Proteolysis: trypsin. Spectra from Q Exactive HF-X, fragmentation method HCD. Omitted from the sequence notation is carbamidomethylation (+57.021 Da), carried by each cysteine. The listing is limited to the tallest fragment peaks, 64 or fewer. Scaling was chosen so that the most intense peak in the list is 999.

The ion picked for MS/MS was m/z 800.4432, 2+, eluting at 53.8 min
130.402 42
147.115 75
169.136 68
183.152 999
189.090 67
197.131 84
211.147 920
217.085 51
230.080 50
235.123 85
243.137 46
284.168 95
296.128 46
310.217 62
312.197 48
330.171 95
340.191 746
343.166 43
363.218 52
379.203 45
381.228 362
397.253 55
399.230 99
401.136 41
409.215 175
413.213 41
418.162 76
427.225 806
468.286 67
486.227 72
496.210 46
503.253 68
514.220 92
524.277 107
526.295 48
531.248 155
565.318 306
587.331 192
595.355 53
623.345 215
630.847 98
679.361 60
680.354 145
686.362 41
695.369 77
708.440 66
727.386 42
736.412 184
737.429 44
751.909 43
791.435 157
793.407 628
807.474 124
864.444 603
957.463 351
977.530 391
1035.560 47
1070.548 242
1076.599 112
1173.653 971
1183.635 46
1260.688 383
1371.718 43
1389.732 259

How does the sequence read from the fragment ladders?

The precursor has m/z 800.4432 and charge 2+, which gives a neutral mass of 1598.872 Da.

In the y series, reading runs from the C-terminus and begins at water plus a proton (19.018):
y1 147.115: +128.097 = K
y3 381.228: +234.113 = possibly A + Y, or F + S, or H + P (order not shown)
y5 565.318: +184.090 = possibly P + S (order not shown)
y6 679.361: +114.043 = N
y 793.407: +114.046 = a gap consistent with N, or G + G
y 864.444: +71.037 = A
y 977.530: +113.086 = L/I
y 1076.599: +99.069 = V
y 1173.653: +97.054 = P
y 1260.688: +87.035 = S
y 1389.732: +129.044 = E
Interval from the last y ion to the full peptide (MH+): 210.15 = possibly L/I + P (order not shown)

The b series is read from the N-terminus and starts from a proton (1.007):
b2 211.147: +210.140 = possibly L/I + P (order not shown)
b3 340.191: +129.044 = E
b4 427.225: +87.034 = S
b5 524.277: +97.052 = P
b6 623.345: +99.068 = V
b8 807.474: +184.129 = possibly A + L/I (order not shown)
b 1035.560: +228.086 = possibly M + P, or N + N (order not shown)

These singly charged ions give only part of the sequence: [210.140 Da]ESPVLA[114.046 Da]N[184.090 Da][234.113 Da]K. L = Leu or Ile.

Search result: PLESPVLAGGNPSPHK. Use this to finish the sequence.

210.140: PL, 210.137 by calculation
114.046: GG, 114.043 by calculation
184.090: PS, 184.085 by calculation
234.113: PH, 234.112 by calculation
The whole peptide comes to 1598.842 Da, against 1598.872 measured.

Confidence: very high
Peak assignments:
147.115,y(1)
381.228,y(3)
565.318,y(5)
679.361,y(6)
793.407,y(8)
864.444,y(9)
977.530,y(10)
1076.599,y(11)
1173.653,y(12)
587.331,y(12)++
1260.688,y(13)
630.847,y(13)++
1389.732,y(14)
695.369,y(14)++
751.909,y(15)++
211.147,b(2)
340.191,b(3)
427.225,b(4)
524.277,b(5)
623.345,b(6)
807.474,b(8)
1035.560,b(11)
727.386,b(15)++
363.218,y(3)-H2O
1371.718,y(14)-H2O
686.362,y(14)-H2O++
409.215,b(4)-H2O
183.152,a(2)
312.197,a(3)
399.230,a(4)
595.355,a(6)
791.435,precursor-H2O++
169.136,int(PV-CO)
189.090,int(ES-CO)
197.131,int(PV)
217.085,int(ES)
235.123,int(PH)
243.137,int(LE)
310.217,int(PVL)
330.171,int(LES)
397.253,int(SPVL)